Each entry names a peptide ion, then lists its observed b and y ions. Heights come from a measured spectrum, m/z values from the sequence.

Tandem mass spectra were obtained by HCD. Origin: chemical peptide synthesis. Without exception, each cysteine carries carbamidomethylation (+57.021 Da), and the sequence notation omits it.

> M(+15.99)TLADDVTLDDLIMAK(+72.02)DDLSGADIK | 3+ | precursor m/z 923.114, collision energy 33
147.113:100.0 = y1
1204.606:97.9 = y11
260.197:90.7 = y2
933.452:83.1 = y9
1335.646:81.9 = y12
590.314:60.7 = y6
503.282:58.6 = y5
818.425:57.6 = y8
1133.568:56.3 = y10
762.334:53.4 = b7
1206.519:41.6 = b11
362.174:38.1 = b3

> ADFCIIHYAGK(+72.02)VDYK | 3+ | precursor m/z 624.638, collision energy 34
310.176:100.0 = y2
1015.509:83.9 = y8
852.446:58.1 = y7
1152.568:54.3 = y9
576.788:46.7 = y9++
147.113:42.4 = y1
781.409:39.4 = y6
187.071:39.1 = b2
524.271:28.2 = y4
425.203:27.8 = y3
633.330:19.2 = y10++
1265.652:18.8 = y10
689.872:8.7 = y11++
724.388:5.2 = y5
508.258:4.2 = y8++
781.869:3.9 = b13++

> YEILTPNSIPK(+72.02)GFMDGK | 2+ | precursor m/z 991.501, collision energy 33
951.460:100.0 = y8
293.113:86.7 = b2
406.197:27.2 = b3
1362.672:25.0 = y12
654.292:19.9 = y6
204.134:7.1 = y2
319.161:6.6 = y3
633.313:6.5 = y11++
450.202:6.3 = y4
1151.577:5.9 = y10
854.408:5.9 = y7
1064.544:5.2 = y9
1463.720:4.5 = y13
597.270:4.2 = y5
147.113:3.8 = y1
1265.620:2.7 = y11
519.281:1.9 = b4
620.329:1.9 = b5

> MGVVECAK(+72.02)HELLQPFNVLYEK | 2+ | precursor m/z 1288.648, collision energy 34
1009.535:100.0 = y8
288.138:96.7 = b3
439.219:95.0 = y3
552.303:94.5 = y4
276.155:60.0 = y2
189.069:51.8 = b2
147.113:49.2 = y1
651.371:31.8 = y5
765.414:26.0 = y6
516.249:14.6 = b5
387.206:14.0 = b4
1250.678:13.7 = y10
1151.074:10.1 = b19++
1629.864:10.0 = y13
1137.594:8.6 = y9
1363.762:8.2 = y11

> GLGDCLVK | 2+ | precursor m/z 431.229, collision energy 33
691.344:100.0 = y6
147.113:71.2 = y1
246.181:42.5 = y2
359.265:27.2 = y3
171.113:26.3 = b2
519.296:21.2 = y4
228.134:11.6 = b3
634.323:8.3 = y5

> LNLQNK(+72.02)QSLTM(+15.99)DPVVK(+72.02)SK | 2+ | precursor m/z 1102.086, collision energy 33
729.451:100.0 = y6
434.261:83.7 = y3
228.134:57.8 = b2
533.329:42.0 = y4
234.145:31.9 = y2
1292.677:23.2 = y11
1092.561:22.0 = y9
341.218:21.2 = b3
844.477:18.2 = y7
783.436:14.8 = b6
991.513:12.0 = y8
1420.735:9.7 = y12
583.320:8.8 = b5
469.277:7.7 = b4
556.309:6.8 = b9++
147.113:6.4 = y1
1620.851:5.3 = y13
1205.645:5.1 = y10
632.398:4.2 = y5
1734.894:3.5 = y14
911.495:3.3 = b7

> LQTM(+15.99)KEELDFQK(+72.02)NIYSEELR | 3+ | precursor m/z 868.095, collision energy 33
796.384:100.0 = y6
1023.511:74.9 = y8
175.119:56.9 = y1
633.320:40.3 = y5
1223.627:38.2 = y9
909.468:30.5 = y7
242.150:22.2 = b2
288.203:21.7 = y2
1104.524:14.2 = b9
1379.651:11.9 = b11
876.413:10.5 = b7
989.497:9.9 = b8
546.288:9.1 = y4
1351.685:9.1 = y10
417.246:8.1 = y3
1251.593:7.7 = b10
552.766:6.7 = b9++
343.198:6.3 = b3
747.371:5.6 = b6
790.387:5.6 = b12++
612.317:4.7 = y9++